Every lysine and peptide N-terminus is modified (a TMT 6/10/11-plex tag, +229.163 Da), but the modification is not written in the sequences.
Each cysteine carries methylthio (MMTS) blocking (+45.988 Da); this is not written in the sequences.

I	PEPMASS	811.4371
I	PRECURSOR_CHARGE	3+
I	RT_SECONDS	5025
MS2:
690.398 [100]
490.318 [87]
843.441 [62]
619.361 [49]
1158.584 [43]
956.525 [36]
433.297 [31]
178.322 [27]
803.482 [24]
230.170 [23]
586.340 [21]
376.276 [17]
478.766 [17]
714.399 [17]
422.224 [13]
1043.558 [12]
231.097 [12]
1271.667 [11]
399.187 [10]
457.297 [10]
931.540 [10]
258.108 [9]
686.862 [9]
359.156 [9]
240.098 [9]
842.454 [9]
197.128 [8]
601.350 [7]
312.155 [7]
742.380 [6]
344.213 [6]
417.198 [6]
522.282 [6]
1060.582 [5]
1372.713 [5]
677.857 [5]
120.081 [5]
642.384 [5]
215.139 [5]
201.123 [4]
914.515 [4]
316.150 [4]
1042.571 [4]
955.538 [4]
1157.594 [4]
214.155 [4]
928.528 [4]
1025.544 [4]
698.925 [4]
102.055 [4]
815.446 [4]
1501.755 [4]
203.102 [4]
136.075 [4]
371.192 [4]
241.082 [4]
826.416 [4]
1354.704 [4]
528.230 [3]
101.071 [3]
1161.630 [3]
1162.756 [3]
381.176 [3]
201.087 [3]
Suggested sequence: NLQ(+0.98)QEISDLTEQIAEGGK - very strong
Elemental formula: C98[13C]8H176N24[15N]2O38 | Monoisotopic mass: 2431.2848 Da | Precursor neutral mass: 2431.289 Da | Stretches of unproven order: none
Assignments:
y5	690.398
y3	490.318
b5	843.441
y4	619.361
b8	1158.584
b6	956.525
y2	433.297
y6	803.482
whole tag	230.170
b3	586.340
y1	376.276
b4	714.399
b7	1043.558
int TE	231.097
b9	1271.667
b2	457.297
y7	931.540
int Q(+0.98)Q	258.108
y11-NH3^2	686.862
int TEQ	359.156
int LT-H2O	197.128
y4-H2O	601.350
b1	344.213
int SDLT	417.198
y8-NH3^2	522.282
y8	1060.582
b10	1372.713
int LT	215.139
int IS	201.123
y7-NH3	914.515
int ISD	316.150
y8-H2O	1042.571
a6	928.528
b7-H2O	1025.544
imm(E)	102.055
a5	815.446
b11	1501.755
int TE-CO	203.102
int LQ(+0.98)Q	371.192
b5-NH3	826.416
b10-H2O	1354.704
imm(Q)	101.071
y9	1161.630
int AE	201.087

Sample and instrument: Species: Mus musculus. The study asks how the natural compound Corylin delays aging in mice, using proteome, phosphoproteome and lysine acetylome profiling of quadriceps, kidney and liver from male and female mice. Young, aged, and aged Corylin-treated mice are compared, with samples multiplexed by TMT 10-plex labeling alongside a pooled reference channel. These runs are the phosphoproteome part. The sample: strain: C57BL/6J; material: quadriceps muscle; extract: TiO2 phosphopeptide enrichment (acetyl-lysine flow-through); sex: male; mixed groups: young, aged, aged + Corylin, pooled reference. The enzyme used for digestion was trypsin. Measurements were performed with Orbitrap Fusion Lumos as the instrument.